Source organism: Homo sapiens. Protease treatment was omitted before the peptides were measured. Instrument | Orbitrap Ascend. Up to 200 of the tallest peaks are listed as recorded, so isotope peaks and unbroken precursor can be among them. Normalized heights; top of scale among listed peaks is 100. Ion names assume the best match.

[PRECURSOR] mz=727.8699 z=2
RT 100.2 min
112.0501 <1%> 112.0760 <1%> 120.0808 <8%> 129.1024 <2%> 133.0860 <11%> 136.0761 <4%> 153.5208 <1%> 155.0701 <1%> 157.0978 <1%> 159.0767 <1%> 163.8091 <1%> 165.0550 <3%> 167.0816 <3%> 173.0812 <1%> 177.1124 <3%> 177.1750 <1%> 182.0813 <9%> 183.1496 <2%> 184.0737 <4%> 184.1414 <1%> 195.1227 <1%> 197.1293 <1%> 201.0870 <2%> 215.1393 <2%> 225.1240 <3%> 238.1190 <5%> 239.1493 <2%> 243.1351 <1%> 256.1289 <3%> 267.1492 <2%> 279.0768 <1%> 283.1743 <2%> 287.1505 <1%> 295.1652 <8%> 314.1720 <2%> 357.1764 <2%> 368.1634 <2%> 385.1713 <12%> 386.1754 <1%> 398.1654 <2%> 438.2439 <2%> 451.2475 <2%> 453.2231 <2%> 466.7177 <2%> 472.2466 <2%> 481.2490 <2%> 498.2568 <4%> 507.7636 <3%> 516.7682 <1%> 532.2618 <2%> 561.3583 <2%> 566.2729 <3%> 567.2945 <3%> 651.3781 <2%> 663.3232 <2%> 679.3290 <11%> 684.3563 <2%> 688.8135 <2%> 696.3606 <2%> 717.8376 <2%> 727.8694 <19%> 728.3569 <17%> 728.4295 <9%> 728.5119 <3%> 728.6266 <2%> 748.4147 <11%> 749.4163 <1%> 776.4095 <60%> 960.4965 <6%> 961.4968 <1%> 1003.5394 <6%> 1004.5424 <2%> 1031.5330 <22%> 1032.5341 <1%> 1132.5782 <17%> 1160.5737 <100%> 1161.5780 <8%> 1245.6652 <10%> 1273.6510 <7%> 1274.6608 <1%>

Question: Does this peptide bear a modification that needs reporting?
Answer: No reportable modification.

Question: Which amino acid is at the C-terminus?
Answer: Tyrosine, Y.

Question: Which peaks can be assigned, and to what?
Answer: 182.0813 -> y_1 +Y | 295.1652 -> y_2 +L | 679.3290 -> y_6 | 451.2475 -> b_3 +FFR | 566.2729 -> b_4 +D | 663.3232 -> b_5 +P | 776.4095 -> b_6 +L | 960.4965 -> b_8 +PS | 1031.5330 -> b_9 +A | 1160.5737 -> b_10 +E | 1273.6510 -> b_11 +L | 267.1492 -> a_2 | 748.4147 -> a_6 | 1003.5394 -> a_9 | 1132.5782 -> a_10 | 1245.6652 -> a_11 | 727.8694 -> parent^2+ | 159.0767 -> int SA | 201.0870 -> int AE | 215.1393 -> int EL-CO | 225.1240 -> int EL-H2O | 238.1190 -> int PSA-H2O | 243.1351 -> int EL | 256.1289 -> int PSA | 314.1720 -> int AEL | 385.1713 -> int PSAE | 498.2568 -> int PSAEL | 120.0808 -> F immonium | 136.0761 -> Y immonium | 386.1754 -> int PSAE isotope | 749.4163 -> a_6 isotope | 961.4968 -> b_8 isotope | 1004.5424 -> a_9 isotope | 1032.5341 -> b_9 isotope | 1161.5780 -> b_10 isotope | 1274.6608 -> b_11 isotope

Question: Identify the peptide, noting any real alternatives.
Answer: FFRDPLPSAELY
Confidence: 99%
Other possibilities: none close

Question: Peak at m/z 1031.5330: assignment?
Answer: Identity of m/z 1031.5330: b_9 - the first 9 residues (FFRDPLPSA), charge 1+.

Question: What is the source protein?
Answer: Probable bifunctional dTTP/UTP pyrophosphatase/methyltransferase protein (ASMTL, O95671), residues 510 to 521.